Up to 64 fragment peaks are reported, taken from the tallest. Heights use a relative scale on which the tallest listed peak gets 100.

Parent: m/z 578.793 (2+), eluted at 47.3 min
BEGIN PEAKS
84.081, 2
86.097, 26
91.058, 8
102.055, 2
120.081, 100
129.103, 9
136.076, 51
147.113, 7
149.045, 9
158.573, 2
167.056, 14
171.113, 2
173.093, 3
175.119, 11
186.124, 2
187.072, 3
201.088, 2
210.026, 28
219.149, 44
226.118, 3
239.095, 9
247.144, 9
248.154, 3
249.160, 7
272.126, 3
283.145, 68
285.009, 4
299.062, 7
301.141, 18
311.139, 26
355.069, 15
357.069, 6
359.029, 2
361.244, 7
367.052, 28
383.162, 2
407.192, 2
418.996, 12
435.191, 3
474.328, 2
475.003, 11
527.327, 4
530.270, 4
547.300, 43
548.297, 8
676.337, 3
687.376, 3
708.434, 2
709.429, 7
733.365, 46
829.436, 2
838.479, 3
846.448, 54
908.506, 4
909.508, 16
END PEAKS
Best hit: FYLGEPQFR
Probability: 99%
Modifications: none
Share of listed intensity explained: 57%
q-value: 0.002
Stretches of unproven order: F1-Y2, P6-F8
Peak labels:
BEGIN PEAKS
84.081, 2 [unknown]
86.097, 26 [imm(L/I)]
91.058, 8 [unknown]
102.055, 2 [imm(E)]
120.081, 100 [imm(F)]
129.103, 9 [unknown]
136.076, 51 [imm(Y)]
147.113, 7 [unknown]
149.045, 9 [unknown]
158.573, 2 [unknown]
167.056, 14 [unknown]
171.113, 2 [internal LG]
173.093, 3 [unknown]
175.119, 11 [y1+]
186.124, 2 [unknown]
187.072, 3 [internal GE]
201.088, 2 [unknown]
210.026, 28 [unknown]
219.149, 44 [unknown]
226.118, 3 [internal PQ]
239.095, 9 [unknown]
247.144, 9 [unknown]
248.154, 3 [unknown]
249.160, 7 [unknown]
272.126, 3 [unknown]
283.145, 68 [a2+]
285.009, 4 [unknown]
299.062, 7 [unknown]
301.141, 18 [unknown]
311.139, 26 [b2+]
355.069, 15 [unknown]
357.069, 6 [unknown]
359.029, 2 [unknown]
361.244, 7 [unknown]
367.052, 28 [unknown]
383.162, 2 [unknown]
407.192, 2 [unknown]
418.996, 12 [unknown]
435.191, 3 [unknown]
474.328, 2 [unknown]
475.003, 11 [unknown]
527.327, 4 [unknown]
530.270, 4 [y4-NH3+]
547.300, 43 [y4+]
548.297, 8 [unknown]
676.337, 3 [y5+]
687.376, 3 [unknown]
708.434, 2 [unknown]
709.429, 7 [unknown]
733.365, 46 [y6+]
829.436, 2 [unknown]
838.479, 3 [unknown]
846.448, 54 [y7+]
908.506, 4 [unknown]
909.508, 16 [unknown]
END PEAKS

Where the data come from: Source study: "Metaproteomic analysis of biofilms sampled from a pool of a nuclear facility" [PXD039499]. The sample: organism: biofilm bacterial community (Sphingomonas, Caulobacter, Acidovorax); material: biofilm scraped from pool wall; setting: storage pool for radioactive materials in a nuclear facility. Peptides were produced with trypsin as the protease. Instrument: Q Exactive HF.